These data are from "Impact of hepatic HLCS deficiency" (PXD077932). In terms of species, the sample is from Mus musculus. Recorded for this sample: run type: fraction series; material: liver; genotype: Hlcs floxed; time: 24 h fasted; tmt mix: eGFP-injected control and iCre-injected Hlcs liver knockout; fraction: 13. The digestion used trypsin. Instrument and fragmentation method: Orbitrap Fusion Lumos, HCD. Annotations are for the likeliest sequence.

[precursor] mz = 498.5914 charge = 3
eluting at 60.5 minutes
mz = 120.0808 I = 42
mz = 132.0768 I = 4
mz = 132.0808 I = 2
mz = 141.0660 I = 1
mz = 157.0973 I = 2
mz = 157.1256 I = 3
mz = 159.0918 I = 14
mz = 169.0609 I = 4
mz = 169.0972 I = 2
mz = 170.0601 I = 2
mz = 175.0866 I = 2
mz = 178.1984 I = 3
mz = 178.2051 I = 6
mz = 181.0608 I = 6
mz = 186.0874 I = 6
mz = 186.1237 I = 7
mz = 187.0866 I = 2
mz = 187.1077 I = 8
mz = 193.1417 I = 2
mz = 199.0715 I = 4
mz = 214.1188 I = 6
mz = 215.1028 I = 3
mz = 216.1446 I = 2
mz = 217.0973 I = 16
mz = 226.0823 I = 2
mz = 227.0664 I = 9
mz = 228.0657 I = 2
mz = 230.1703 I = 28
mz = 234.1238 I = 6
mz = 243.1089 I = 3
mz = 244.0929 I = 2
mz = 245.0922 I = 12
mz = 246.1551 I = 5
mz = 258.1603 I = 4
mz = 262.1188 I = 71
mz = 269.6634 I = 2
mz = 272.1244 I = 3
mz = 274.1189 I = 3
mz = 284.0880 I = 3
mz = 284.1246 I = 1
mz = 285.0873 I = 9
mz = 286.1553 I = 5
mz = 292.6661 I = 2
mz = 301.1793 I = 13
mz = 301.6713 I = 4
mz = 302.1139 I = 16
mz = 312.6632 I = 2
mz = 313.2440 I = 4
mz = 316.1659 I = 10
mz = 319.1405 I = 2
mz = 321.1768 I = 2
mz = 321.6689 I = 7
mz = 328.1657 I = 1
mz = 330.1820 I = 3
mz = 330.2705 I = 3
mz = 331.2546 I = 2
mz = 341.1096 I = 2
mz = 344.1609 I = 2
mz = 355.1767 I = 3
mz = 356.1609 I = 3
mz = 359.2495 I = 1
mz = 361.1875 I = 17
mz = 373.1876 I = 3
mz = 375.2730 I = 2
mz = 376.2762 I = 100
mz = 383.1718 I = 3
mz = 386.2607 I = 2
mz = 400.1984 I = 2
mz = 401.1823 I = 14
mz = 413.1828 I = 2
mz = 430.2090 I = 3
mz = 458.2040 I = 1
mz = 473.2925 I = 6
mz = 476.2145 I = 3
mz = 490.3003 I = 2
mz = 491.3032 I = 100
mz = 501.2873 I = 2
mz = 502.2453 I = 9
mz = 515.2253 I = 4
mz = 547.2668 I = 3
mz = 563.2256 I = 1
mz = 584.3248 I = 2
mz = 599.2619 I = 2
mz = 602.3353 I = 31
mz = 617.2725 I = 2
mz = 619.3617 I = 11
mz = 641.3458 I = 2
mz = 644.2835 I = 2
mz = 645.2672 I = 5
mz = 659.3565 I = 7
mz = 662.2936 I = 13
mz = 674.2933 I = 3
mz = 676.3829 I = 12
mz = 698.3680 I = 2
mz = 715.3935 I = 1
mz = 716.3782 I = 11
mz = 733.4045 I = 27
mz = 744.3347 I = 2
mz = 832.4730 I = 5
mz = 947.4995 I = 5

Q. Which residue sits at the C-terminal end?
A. K (lysine).

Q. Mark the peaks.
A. Imm-F (120.08), VG internal (157.10), Imm-W (159.09), GQ internal (186.09), NV-CO internal (186.12), DV-CO internal (187.11), NV internal (214.12), DV internal (215.10), tag ion (230.17), a2 (234.12), GGQ internal (243.11), QD internal (244.09), b2-NH3 (245.09), y2++ (246.16), VW-CO internal (258.16), b2 (262.12), DVG internal (272.12), WD-CO internal (274.12), VW internal (286.16), y3-H2O++ (301.18), y3-NH3++ (301.67), WD internal (302.11), y4-NH3++ (330.18), b3-NH3 (344.16), y1-NH3 (359.25), b3 (361.19), y1 (376.28), NVW internal (400.20), VWD internal (401.18), WDVG internal (458.20), y2-H2O (473.29), y2 (491.30), NVWD internal (515.23), b4 (547.27), y3-NH3 (602.34), y3 (619.36), b5-H2O (644.28), b5-NH3 (645.27), y4-NH3 (659.36), b5 (662.29), y4 (676.38), y5-H2O (715.39), y5-NH3 (716.38), y5 (733.40), b6-NH3 (744.33), y6 (832.47), y7 (947.50)

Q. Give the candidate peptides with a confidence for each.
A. FNVWDVGGQDK[TMT6plex]
Confidence: 0.99

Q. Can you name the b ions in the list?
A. b2, b3, b4 and b5.

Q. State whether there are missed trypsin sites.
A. None were missed.

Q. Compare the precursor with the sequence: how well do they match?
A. That is an error of +0.7 ppm, since the calculated m/z is 498.5911.